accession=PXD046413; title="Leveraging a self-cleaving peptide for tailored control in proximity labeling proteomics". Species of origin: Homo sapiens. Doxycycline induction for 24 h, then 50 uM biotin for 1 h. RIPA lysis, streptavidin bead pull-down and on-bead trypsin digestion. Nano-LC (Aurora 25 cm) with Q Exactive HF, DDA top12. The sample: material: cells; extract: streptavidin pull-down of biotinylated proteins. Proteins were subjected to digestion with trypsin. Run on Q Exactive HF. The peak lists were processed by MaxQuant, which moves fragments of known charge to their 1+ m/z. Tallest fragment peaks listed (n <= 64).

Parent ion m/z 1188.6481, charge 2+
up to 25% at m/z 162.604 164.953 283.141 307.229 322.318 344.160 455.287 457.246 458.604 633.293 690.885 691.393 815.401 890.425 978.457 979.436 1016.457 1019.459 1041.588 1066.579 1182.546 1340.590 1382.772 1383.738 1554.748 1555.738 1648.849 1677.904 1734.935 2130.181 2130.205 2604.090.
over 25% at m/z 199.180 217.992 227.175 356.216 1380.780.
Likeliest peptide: IILSTNIAETSITVNDVVFVID
ID confidence: 50%
Other candidates: other, probability 50%
Measured neutral mass: 2375.282 Da
Explained peaks:
a2: 199.180
b2: 227.175
y6: 691.393
y16: 1734.935
b20: 2130.181